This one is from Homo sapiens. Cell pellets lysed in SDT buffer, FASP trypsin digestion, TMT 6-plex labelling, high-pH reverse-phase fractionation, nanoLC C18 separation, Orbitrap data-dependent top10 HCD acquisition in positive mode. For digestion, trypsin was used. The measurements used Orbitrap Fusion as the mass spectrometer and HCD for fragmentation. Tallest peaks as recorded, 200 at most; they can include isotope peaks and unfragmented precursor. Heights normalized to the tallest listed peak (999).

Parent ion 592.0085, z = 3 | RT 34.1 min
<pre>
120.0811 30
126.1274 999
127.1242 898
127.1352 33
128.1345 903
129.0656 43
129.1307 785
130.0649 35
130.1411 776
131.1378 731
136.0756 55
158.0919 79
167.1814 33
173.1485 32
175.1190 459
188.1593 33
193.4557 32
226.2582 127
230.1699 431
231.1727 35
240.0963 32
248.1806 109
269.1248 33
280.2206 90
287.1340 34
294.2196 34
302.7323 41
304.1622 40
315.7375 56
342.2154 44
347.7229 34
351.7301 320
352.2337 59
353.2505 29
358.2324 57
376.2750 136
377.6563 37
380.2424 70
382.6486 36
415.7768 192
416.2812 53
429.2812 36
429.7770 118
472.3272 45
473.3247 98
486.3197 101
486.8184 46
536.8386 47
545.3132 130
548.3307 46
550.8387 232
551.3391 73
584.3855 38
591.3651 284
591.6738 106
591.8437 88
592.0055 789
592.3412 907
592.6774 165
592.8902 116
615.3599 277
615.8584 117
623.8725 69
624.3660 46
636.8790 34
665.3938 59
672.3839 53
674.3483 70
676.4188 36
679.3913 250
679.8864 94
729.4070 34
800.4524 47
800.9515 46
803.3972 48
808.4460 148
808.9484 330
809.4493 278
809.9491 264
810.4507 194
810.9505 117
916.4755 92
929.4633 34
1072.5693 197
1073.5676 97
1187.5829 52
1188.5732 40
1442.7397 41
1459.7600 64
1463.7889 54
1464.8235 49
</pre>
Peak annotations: 175.12 y1 +R; 304.16 y2 +E; 545.31 y4 +QI; 674.35 y5 +E; 803.40 y6 +E; 916.48 y7 +L; 1072.57 y9 +GV; 1187.58 y10 +D; 294.22 b1²⁺ +[TMT6plex]-K[TMT6plex]; 351.73 b2²⁺ +D; 380.24 b3²⁺ +G; 429.78 b4²⁺ +V; 486.32 b5²⁺ +L; 550.84 b6²⁺ +E; 615.36 b7²⁺ +E; 679.39 b8²⁺ +Q; 800.45 b10²⁺ +IE; 158.09 y1-NH3; 287.13 y2-NH3; 592.01 p³⁺; 230.17 whole tag; 126.13 reporter; 127.12 reporter; 127.14 reporter; 128.13 reporter; 129.13 reporter; 130.14 reporter; 131.14 reporter; 231.17 whole tag 13C; 352.23 b2²⁺ 13C; 486.82 b5²⁺ 13C; 551.34 b6²⁺ 13C; 592.34 p³⁺ 13C; 592.68 p³⁺ 13C2; 615.86 b7²⁺ 13C; 800.95 b10²⁺ 13C; 1073.57 y9 13C
Best hit: [TMT6plex]-K[TMT6plex]DGVLEEQIER
Posterior probability: 99%
PTMs: a TMT 6/10/11-plex tag on the N-terminus and a TMT 6/10/11-plex tag on K1; Molecular formula: C71[13C]8H134N18[15N]2O25; Calculated mass: 1773.0038 Da; Share of listed intensity explained: 71%; Backbone bonds with an ion: 10 of 10; Species: Homo sapiens